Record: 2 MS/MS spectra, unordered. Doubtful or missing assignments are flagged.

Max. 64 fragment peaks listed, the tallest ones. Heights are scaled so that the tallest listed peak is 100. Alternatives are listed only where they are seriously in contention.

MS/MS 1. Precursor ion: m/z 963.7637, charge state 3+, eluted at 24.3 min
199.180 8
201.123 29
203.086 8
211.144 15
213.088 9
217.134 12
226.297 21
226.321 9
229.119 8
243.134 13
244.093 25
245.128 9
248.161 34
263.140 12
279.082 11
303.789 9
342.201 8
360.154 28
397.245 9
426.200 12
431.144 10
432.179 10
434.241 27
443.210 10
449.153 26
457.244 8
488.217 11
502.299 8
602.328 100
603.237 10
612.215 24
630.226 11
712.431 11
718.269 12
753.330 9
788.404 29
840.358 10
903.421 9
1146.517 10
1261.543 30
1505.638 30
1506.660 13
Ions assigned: {"y2 +TK": 248.161, "y3 +W": 434.241, "y5 +PA": 602.328, "y6 +W": 788.404, "y7 +D": 903.421, "y9 +QD": 1146.517, "y10 +D": 1261.543, "y12^2 +PF": 753.330, "b2 +MM[Oxidation]": 279.082, "b5 +STY": 630.226, "b7 +PI": 840.358, "y7-H2O^2": 443.210, "b4-H2O": 449.153, "b5-H2O": 612.215, "SI internal": 201.123, "PI internal": 211.144, "DP internal": 213.088, "PF-CO internal": 217.134, "IE internal": 243.134, "DQ internal": 244.093, "PF internal": 245.128, "DPF internal": 360.154, "PIVS internal": 397.245, "PFDQD internal": 603.237, "PFDQDD internal": 718.269}
First choice: MM[Oxidation]STYPIVSIEDPFDQDDWPAWTK picked at isotope +1 [50%]; alternatively M[Oxidation]MSTYPIVSIEDPFDQDDWPAWTK picked at isotope +1 [40%]

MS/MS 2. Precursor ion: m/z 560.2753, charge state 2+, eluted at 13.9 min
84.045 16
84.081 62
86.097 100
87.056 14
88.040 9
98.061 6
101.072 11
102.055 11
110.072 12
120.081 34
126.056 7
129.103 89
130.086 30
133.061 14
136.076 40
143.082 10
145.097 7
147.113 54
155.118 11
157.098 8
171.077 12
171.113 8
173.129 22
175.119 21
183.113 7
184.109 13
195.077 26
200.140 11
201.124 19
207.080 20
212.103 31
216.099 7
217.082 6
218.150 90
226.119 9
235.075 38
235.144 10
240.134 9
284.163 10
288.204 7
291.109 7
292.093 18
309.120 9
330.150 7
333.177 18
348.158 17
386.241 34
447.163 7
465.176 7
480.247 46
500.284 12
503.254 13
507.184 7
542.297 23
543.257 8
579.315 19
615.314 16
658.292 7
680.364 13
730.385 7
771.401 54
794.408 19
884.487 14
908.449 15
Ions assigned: {"y1 +K": 147.113, "y2 +A": 218.150, "y3 +D": 333.177, "y4 +F": 480.247, "y5 +V": 579.315, "y6 +T": 680.364, "y7 +N": 794.408, "y8 +N": 908.449, "y9^2 +P": 503.254, "b2 +NP": 212.103, "y1-H2O": 129.103, "y1-NH3": 130.086, "y2-H2O": 200.140, "y2-NH3": 201.124, "b2-NH3": 195.077, "b3-NH3": 309.120, "a1": 87.056, "a2": 184.109, "immonium K-NH3": 84.081, "immonium D": 88.040, "immonium F": 120.081}
First choice: NPNNTVFDAK [99%]
Error: +0.4 ppm
Bond coverage: 9 of 9
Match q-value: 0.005
Termini: one end was not made by the enzyme

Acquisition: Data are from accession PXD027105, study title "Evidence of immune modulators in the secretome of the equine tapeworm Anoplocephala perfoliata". Experimental condition: organism: Anoplocephala perfoliata; material: excretory-secretory products (culture supernatant of adult worms); medium: supplemented DMEM; time: 5 h in vitro maintenance. The proteins had been digested by trypsin. Instrument for these spectra: Q Exactive HF.